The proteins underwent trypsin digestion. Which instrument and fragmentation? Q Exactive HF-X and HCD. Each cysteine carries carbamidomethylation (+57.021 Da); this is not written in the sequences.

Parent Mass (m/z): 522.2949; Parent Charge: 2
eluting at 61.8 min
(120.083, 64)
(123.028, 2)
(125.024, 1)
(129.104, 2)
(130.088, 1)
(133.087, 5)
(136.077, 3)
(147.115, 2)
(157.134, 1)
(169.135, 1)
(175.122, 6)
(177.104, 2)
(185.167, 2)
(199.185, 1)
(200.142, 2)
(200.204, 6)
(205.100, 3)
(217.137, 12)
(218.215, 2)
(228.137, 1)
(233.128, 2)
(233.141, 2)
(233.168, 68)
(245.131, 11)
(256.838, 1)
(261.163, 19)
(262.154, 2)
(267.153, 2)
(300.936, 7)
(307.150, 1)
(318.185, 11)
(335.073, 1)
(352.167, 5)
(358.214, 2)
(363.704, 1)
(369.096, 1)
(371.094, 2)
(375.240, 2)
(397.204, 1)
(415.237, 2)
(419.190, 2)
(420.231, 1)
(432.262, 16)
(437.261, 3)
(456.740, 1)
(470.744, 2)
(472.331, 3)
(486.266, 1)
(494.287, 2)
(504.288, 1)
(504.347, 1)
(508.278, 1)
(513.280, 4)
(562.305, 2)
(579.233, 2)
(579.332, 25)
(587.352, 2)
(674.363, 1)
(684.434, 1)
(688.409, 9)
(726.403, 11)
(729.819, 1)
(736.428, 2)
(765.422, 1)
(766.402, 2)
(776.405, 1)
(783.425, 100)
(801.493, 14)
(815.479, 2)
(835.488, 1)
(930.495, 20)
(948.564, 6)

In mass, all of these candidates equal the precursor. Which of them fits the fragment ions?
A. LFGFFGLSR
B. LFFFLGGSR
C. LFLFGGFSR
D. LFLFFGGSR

Choice A, LFGFFGLSR. Counting the matched b and y ions gives 11 for A, 5 for B, 5 for C and 5 for D.

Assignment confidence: 0.99
Peak identities: F immonium = 120.083 | y1 = 175.122 | internal FG-CO = 177.104 | internal FG = 205.100 | a2 = 233.168 | b2 = 261.163 | y2 = 262.154 | b3 = 318.185 | internal FGF = 352.167 | y3-NH3 = 358.214 | y6 2+ = 363.704 | y3 = 375.240 | y4-NH3 = 415.237 | y4 = 432.262 | y5-NH3 = 562.305 | y5 = 579.332 | y6 = 726.403 | y7-NH3 = 766.402 | y7 = 783.425 | y8 = 930.495